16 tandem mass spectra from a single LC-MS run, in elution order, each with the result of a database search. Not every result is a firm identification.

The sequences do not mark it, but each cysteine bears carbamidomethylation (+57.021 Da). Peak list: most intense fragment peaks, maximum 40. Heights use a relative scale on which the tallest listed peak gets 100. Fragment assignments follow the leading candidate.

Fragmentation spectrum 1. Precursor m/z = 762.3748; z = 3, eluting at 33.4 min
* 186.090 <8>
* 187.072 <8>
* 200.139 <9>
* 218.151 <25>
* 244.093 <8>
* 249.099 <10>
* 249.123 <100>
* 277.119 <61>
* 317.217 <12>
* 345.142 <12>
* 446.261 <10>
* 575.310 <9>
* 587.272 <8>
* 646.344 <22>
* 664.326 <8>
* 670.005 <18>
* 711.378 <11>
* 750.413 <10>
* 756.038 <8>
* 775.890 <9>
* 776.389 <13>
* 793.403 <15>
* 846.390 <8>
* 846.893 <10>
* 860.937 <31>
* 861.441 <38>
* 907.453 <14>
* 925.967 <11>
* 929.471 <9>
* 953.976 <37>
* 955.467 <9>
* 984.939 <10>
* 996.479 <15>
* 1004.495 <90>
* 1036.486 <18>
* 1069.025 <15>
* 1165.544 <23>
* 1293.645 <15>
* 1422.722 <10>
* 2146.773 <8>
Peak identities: 218.151 y2 +AK, 317.217 y3 +V, 446.261 y4 +E, 575.310 y5 +E, 646.344 y6 +A, 793.403 y7 +F, 907.453 y8 +N, 1036.486 y9 +E, 1165.544 y10 +E, 1293.645 y11 +K, 711.378 y12²⁺ +K, 775.890 y13²⁺ +E, 860.937 y15²⁺ +GI, 953.976 y17²⁺ +GE, 1004.495 y18²⁺ +T, 670.005 y18³⁺, 1069.025 y19²⁺ +E, 277.119 b2 +FE, 200.139 y2-H2O, 776.389 y7-NH3, 846.390 b15-H2O²⁺, 846.893 b15-NH3²⁺, 249.123 a2, 756.038 prec-H2O³⁺, 187.072 int(GE), 244.093 int(EN), 345.142 int(TGEG), 861.441 y15²⁺ 13C
Shortlist:
  FETGEGIEKKEENFAEEVAK selected as M+1 | confident, 99%
Backbone bonds with an ion: 16 of 19
Residues whose order the peaks leave open: G4-E5, G6-I7, A19-K20

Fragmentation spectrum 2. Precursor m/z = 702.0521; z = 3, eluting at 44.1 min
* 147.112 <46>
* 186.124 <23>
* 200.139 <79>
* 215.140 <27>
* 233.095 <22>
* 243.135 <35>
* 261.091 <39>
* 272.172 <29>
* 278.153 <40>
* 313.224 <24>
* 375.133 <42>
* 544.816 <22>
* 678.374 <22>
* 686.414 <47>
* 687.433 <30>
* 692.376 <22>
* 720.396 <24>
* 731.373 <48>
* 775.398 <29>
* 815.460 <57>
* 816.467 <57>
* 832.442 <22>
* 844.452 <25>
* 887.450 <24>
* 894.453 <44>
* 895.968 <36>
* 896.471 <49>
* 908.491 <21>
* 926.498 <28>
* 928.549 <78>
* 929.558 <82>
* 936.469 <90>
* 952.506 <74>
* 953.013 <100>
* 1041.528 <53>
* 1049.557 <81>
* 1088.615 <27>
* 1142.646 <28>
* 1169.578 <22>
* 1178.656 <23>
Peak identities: 147.112 y1 +K, 278.153 y2 +M, 720.396 y6, 936.469 y8 +TD, 1049.557 y9 +I, 895.968 y15²⁺, 952.506 y16²⁺ +L, 200.139 b2 +AK, 313.224 b3 +L, 926.498 b8, 692.376 b12²⁺, 887.450 y15-NH3²⁺, 908.491 b8-H2O, 896.471 y15²⁺ 13C, 953.013 y16²⁺ 13C
Shortlist:
  AKLEINQEKITDLSELMK selected as M+1 | probable, 90%
Backbone bonds with an ion: 8 of 17
Residues whose order the peaks leave open: A1-K2, E4-E8, T11-D12, L13-L16

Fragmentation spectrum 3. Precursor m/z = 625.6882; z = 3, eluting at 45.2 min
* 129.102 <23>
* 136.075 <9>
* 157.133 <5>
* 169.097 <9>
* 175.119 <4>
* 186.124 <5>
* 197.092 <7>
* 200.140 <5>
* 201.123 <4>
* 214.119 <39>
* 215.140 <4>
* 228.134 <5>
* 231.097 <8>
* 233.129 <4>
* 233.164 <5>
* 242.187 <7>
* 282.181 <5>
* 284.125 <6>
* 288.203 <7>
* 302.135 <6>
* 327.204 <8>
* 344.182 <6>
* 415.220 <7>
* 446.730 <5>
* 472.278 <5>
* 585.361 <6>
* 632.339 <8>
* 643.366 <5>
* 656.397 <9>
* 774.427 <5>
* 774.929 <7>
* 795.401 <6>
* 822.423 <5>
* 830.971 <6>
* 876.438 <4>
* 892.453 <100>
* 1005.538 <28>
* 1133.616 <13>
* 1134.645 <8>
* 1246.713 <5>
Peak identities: 175.119 y1 +R, 288.203 y2 +L, 632.339 y5 +SQE, 795.401 y6 +Y, 892.453 y7 +P, 446.730 y7²⁺, 1005.538 y8 +I, 1246.713 y10 +LK, 774.427 y13²⁺ +ATE, 830.971 y14²⁺ +I, 214.119 b2 +VN, 327.204 b3 +I, 197.092 b2-NH3, 186.124 a2, 200.140 int(NI-CO), 228.134 int(NI), 231.097 int(TE), 242.187 int(LK), 284.125 int(ATE-H2O), 302.135 int(ATE), 344.182 int(TEL), 415.220 int(IATE), 472.278 int(TELK), 136.075 imm(Y), 774.929 y13²⁺ 13C
Shortlist:
  VNIATELKIPYSQELR selected as M+1 | confident, 99%
Backbone bonds with an ion: 9 of 15
Residues whose order the peaks leave open: V1-N2, A4-E6, L7-K8, S12-E14

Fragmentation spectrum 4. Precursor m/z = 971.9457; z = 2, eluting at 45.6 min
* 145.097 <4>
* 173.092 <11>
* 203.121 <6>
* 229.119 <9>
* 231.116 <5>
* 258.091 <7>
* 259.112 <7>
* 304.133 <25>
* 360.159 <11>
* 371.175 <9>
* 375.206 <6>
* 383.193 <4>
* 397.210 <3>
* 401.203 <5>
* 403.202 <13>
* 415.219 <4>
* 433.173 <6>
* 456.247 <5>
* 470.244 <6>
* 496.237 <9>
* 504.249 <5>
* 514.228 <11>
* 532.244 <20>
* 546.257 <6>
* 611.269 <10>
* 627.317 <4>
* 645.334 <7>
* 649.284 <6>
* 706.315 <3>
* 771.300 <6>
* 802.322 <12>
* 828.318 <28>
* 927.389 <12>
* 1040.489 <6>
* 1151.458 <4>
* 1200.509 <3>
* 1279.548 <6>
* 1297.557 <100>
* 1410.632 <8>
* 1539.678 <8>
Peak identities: 496.237 y4, 611.269 y5 +N(deam), 771.300 y6 +C, 828.318 y7 +G, 927.389 y8 +V, 1200.509 y10 +CI, 1297.557 y11 +P, 649.284 y11²⁺, 1410.632 y12 +I, 1539.678 y13 +E, 173.092 b2 +TA, 304.133 b3 +M, 403.202 b4 +V, 532.244 b5 +E, 645.334 b6 +I, 1279.548 y11-H2O, 514.228 b5-H2O, 627.317 b6-H2O, 145.097 a2, 375.206 a4, 504.249 a5, 203.121 int(MV-CO), 229.119 int(VE), 231.116 int(MV), 258.091 int(PC), 360.159 int(MVE), 371.175 int(IPC), 470.244 int(PCIV)
Shortlist:
  TAMVEIPCIVGCN(deam)GYEK selected as M+1 | likely, 80%

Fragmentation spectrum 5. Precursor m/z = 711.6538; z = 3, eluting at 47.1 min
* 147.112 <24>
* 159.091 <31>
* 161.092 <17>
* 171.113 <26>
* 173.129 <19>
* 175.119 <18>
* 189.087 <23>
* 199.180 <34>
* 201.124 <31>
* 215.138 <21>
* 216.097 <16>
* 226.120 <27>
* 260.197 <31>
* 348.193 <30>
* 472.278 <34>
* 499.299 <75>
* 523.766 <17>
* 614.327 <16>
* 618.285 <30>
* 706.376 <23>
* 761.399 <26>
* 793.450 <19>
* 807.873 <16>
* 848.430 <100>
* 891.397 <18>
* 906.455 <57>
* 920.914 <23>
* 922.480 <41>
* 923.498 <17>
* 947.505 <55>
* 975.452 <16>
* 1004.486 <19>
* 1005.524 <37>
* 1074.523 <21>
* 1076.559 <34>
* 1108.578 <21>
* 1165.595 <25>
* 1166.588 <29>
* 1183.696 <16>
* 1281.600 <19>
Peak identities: 147.112 y1 +K, 260.197 y2 +L, 793.450 y6, 922.480 y7 +E, 1108.578 y8 +W, 1165.595 y9 +G, 189.087 b2 +TS, 161.092 a2, 159.091 imm(W)
Shortlist:
  TSSQDADFDGWEEFEKLK selected as M+1 | probable, 85%
Backbone bonds with an ion: 7 of 17
Residues whose order the peaks leave open: T1-S2, S3-D9, E13-K16

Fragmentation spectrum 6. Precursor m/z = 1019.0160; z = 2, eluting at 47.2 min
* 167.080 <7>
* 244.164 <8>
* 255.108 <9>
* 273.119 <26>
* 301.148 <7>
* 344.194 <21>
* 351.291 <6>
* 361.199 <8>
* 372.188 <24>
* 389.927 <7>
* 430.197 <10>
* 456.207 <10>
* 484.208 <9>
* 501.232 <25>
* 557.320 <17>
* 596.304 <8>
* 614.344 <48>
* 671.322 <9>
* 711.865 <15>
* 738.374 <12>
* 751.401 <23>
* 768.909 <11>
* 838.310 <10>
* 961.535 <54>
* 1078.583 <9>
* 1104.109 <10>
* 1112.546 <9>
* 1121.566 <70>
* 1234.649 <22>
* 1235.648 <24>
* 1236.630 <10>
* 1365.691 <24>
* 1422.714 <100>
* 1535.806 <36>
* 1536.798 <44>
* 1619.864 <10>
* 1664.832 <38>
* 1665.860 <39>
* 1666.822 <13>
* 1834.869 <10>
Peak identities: 361.199 y2 +WR, 557.320 y4 +PV, 614.344 y5 +G, 751.401 y6 +H, 961.535 y8 +PL, 1121.566 y9 +C, 1234.649 y10 +I, 1365.691 y11 +M, 711.865 y12²⁺ +G, 1535.806 y13 +I, 1664.832 y14 +E, 273.119 b3 +ASN, 372.188 b4 +V, 501.232 b5 +E, 255.108 b3-H2O, 484.208 b5-NH3, 596.304 b6-H2O, 344.194 a4, 301.148 int(SNV), 430.197 int(SNVE), 1235.648 y10 13C, 1536.798 y13 13C
Shortlist:
  ASNVEIGMICPLHGPVWR selected as M+1 | confident, 99%
Backbone bonds with an ion: 12 of 17
Residues whose order the peaks leave open: A1-N3, P11-L12, P15-V16, W17-R18

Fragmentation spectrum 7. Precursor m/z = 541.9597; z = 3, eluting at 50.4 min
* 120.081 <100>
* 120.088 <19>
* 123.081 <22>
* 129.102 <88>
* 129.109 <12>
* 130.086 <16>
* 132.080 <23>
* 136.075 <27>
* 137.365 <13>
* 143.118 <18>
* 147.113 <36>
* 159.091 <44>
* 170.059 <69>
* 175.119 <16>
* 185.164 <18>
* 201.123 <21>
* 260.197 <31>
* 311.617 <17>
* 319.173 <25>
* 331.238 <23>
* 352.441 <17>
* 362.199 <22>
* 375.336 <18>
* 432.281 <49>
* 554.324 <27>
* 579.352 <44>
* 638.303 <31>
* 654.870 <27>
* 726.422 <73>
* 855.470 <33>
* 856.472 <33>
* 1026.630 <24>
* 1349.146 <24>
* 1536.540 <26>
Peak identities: 147.113 y1 +K, 260.197 y2 +L, 331.238 y3 +A, 432.281 y4 +T, 579.352 y5 +F, 726.422 y6 +F, 855.470 y7 +E, 129.102 y1-H2O, 130.086 y1-NH3, 638.303 b6-NH3, 120.081 imm(F), 159.091 imm(W), 856.472 y7 13C
Shortlist:
  WEKGPGLEFFTALK selected as M+1 | confident, 99%
Backbone bonds with an ion: 7 of 13
Residues whose order the peaks leave open: W1-L7

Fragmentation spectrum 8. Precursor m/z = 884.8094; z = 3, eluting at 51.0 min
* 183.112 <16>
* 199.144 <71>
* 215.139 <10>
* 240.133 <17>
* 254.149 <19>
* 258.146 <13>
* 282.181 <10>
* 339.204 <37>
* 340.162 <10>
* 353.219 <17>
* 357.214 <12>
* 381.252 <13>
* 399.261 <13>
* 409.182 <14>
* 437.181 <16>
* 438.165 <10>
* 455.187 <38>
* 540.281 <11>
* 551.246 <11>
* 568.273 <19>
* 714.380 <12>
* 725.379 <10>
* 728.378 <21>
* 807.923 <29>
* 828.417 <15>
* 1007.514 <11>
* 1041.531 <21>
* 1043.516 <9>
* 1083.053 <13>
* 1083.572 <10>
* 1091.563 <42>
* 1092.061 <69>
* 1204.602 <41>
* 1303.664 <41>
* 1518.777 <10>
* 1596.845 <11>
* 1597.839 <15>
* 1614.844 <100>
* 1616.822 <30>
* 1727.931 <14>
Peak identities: 714.380 y6, 828.417 y7 +N, 1041.531 y9 +NV, 1204.602 y10 +Y, 1303.664 y11 +V, 1614.844 y14 +PTI, 807.923 y14²⁺, 1727.931 y15 +L, 1007.514 y18²⁺ +GND, 1091.563 y20²⁺ +PA, 199.144 b2 +VV, 399.261 b4 +IS, 1596.845 y14-H2O, 1597.839 y14-NH3, 1083.053 y20-NH3²⁺, 381.252 b4-H2O, 215.139 int(TI), 240.133 int(APA), 340.162 int(PAGN), 455.187 int(PAGND), 568.273 int(PAGNDL), 1092.061 y20²⁺ 13C
Shortlist:
  VVISAPAGNDLPTIVYNVNHDTLTK selected as M+1 | probable, 90%
Backbone bonds with an ion: 11 of 24
Residues whose order the peaks leave open: I3-S4, P6-A7, G8-D10, P12-I14, N17-V18, H20-K25

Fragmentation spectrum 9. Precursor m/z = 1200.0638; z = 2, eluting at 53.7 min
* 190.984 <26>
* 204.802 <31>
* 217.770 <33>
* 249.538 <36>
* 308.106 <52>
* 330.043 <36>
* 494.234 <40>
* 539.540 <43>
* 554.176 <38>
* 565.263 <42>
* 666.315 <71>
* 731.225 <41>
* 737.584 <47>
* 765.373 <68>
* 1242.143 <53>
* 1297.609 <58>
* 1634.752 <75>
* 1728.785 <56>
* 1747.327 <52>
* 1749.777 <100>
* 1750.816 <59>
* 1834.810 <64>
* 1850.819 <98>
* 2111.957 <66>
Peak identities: 494.234 y4, 565.263 y5 +A, 666.315 y6 +T, 1634.752 y15, 1749.777 y16 +N(deam), 1850.819 y17 +T, 765.373 b6, 1297.609 b12, 308.106 int(CF)
Shortlist:
  KCFITN(deam)GGIASFYCITAMTDK | probable, 90%
Backbone bonds with an ion: 7 of 20
Residues whose order the peaks leave open: K1-I4, G7-F12, Y13-I15, M18-K21

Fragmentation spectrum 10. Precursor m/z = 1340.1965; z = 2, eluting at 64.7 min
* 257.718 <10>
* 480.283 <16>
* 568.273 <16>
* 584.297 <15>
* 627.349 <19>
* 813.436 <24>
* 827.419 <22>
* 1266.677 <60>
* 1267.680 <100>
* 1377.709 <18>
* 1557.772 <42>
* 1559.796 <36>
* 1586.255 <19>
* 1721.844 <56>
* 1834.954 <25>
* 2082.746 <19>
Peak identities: 480.283 y4, 627.349 y5 +F, 813.436 y7 +SV, 1266.677 y11, 1557.772 y13 +YQ, 1377.709 y12-NH3, 584.297 b6-H2O, 827.419 b8-NH3, 568.273 int(IYYQ), 1267.680 y11 13C
Shortlist:
  LNSLSSLEIYYQPENLSVFYVAK selected as M+2 | possible, 60%

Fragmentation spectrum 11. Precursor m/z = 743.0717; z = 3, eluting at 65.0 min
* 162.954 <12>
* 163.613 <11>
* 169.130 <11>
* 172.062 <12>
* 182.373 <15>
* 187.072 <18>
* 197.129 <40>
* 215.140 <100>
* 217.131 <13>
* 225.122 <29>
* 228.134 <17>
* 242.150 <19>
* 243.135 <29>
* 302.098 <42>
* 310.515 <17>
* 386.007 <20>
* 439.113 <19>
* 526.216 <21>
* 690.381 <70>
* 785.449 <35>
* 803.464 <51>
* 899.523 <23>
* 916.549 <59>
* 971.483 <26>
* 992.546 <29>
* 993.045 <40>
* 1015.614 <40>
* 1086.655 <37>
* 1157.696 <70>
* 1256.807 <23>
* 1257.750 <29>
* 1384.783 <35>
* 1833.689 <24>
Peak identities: 690.381 y7, 803.464 y8 +L, 916.549 y9 +L, 1015.614 y10 +V, 1086.655 y11 +A, 1157.696 y12 +A, 785.449 y16²⁺, 992.546 y20²⁺, 243.135 b2 +EL, 225.122 b2-H2O, 526.216 b5-H2O, 215.140 a2, 187.072 int(AD), 228.134 int(QV), 242.150 int(VAA), 302.098 int(ADD), 993.045 y20²⁺ 13C
Shortlist:
  ELADDLGQQVAAVLLGSGVKDK selected as M+1 | probable, 90%
Backbone bonds with an ion: 8 of 21
Residues whose order the peaks leave open: E1-L2, A3-L6, G7-V10, G16-K22

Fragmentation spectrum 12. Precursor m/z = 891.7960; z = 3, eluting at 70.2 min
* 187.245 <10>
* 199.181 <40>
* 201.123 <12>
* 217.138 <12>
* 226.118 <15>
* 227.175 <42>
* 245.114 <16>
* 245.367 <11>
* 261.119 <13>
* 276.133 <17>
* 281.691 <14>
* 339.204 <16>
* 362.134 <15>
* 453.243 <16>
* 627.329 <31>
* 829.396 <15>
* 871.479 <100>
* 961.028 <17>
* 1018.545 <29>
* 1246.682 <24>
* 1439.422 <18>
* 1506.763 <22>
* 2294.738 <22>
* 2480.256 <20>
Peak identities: 871.479 y7, 1018.545 y8 +F, 1506.763 y12, 227.175 b2 +IL, 627.329 b6-H2O, 2480.256 b21-H2O, 199.181 a2, 276.133 int(FQ)
Shortlist:
  ILMETGFVFQNFNLFPHYSVLR selected as M+1 | possible, 55%

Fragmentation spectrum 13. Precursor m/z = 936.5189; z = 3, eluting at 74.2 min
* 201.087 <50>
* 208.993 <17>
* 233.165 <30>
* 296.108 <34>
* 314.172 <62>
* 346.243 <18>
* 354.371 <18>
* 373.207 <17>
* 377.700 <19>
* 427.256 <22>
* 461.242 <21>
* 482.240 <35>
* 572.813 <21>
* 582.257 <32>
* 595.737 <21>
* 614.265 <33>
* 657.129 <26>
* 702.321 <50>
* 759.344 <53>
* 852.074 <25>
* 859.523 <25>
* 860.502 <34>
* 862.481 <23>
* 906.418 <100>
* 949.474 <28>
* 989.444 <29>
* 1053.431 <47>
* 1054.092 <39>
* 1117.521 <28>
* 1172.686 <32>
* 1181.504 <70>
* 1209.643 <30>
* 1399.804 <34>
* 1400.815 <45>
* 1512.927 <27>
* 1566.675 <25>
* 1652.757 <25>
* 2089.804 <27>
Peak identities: 346.243 y3 +AKK, 859.523 y8, 1172.686 y11 +EAL, 1399.804 y13 +NI, 1512.927 y14 +I, 201.087 b2 +AE, 314.172 b3 +I, 427.256 b4 +L, 1400.815 y13 13C
Shortlist:
  AEILFEQYAQTINIEALATLDIAKK selected as M+1 | probable, 85%
Backbone bonds with an ion: 8 of 24
Residues whose order the peaks leave open: A1-E2, F5-T11, N13-I14, E15-L17, A18-I22, A23-K25

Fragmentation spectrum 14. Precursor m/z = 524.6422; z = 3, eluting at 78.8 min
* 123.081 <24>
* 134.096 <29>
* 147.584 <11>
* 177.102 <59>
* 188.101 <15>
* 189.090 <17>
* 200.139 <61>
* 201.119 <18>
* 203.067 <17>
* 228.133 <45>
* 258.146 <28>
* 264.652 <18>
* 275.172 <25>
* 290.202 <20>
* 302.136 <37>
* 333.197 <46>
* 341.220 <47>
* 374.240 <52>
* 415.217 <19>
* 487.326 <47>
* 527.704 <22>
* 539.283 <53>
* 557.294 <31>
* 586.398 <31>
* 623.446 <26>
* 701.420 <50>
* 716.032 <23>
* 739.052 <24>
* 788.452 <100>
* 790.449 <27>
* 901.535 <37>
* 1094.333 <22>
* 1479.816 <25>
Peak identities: 275.172 y2 +QK, 374.240 y3 +V, 487.326 y4 +I, 586.398 y5 +V, 701.420 y6 +D, 788.452 y7 +S, 901.535 y8 +L, 228.133 b2 +NL, 341.220 b3 +L, 557.294 b5 +SE, 258.146 y2-NH3, 539.283 b5-H2O, 200.139 a2, 203.067 int(SD), 302.136 int(SDV), 415.217 int(LSDV)
Shortlist:
  NLLSEILSDVIVQK selected as M+1 | confident, 99%
Backbone bonds with an ion: 10 of 13
Residues whose order the peaks leave open: N1-L2, S4-E5, Q13-K14

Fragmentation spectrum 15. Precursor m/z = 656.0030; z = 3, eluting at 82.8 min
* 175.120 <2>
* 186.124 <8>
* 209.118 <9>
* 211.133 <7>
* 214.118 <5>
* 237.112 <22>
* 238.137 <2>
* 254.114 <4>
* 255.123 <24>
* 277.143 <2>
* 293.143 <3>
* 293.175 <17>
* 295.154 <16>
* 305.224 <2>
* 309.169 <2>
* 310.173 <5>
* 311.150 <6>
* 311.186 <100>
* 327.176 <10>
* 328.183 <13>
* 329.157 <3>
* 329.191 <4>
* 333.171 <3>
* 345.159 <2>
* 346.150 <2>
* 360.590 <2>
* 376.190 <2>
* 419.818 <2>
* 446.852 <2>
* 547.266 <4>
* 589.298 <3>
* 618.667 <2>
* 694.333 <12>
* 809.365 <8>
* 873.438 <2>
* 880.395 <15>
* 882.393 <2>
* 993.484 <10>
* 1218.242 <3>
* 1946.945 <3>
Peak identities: 175.120 y1 +R, 547.266 y4 +GWE, 694.333 y5 +F, 809.365 y6 +D, 880.395 y7 +A, 993.484 y8 +L, 214.118 b2 +NV, 589.298 b5 +IFD, 873.438 b8 +IGN, 237.112 y3-NH3²⁺, 310.173 b3-NH3, 186.124 a2, 376.190 int(IFD)
Shortlist:
  NVIFDIGNVLADFGWER selected as M+1 | confident, 99%
Backbone bonds with an ion: 9 of 16
Residues whose order the peaks leave open: N1-V2, I3-D5, I6-N8, G14-E16

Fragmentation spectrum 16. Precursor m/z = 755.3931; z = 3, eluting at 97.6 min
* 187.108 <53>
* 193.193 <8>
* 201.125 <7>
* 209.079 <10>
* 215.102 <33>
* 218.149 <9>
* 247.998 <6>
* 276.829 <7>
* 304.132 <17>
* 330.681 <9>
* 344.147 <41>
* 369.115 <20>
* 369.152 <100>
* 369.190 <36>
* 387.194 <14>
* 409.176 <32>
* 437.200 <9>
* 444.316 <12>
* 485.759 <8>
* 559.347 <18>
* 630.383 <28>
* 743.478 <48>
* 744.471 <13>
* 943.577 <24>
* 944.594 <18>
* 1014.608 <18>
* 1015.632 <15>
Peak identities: 218.149 y2 +AK, 444.316 y4 +IL, 559.347 y5 +D, 630.383 y6 +A, 743.478 y7 +I, 943.577 y9 +SL, 1014.608 y10 +A, 215.102 b2 +DV, 344.147 b3 +E, 201.125 y2-NH3, 187.108 a2, 304.132 int(GVM(ox))
Shortlist:
  DVEVGVM(ox)METAAASLIADILAK selected as M+1 | possible, 50%
  DVEVGVMM(ox)ETAAASLIADILAK selected as M+1 | possible, 40%
The peaks do not settle the modification site.

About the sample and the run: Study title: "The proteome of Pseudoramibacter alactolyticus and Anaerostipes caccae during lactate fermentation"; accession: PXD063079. Species in the dataset: Anaerostipes caccae and Pseudoramibacter alactolyticus. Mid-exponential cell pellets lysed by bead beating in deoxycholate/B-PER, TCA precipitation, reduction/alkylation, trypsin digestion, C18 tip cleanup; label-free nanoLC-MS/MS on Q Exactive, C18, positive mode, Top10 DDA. Digestion enzyme: trypsin. The measurements used Q Exactive as the mass spectrometer and HCD for fragmentation.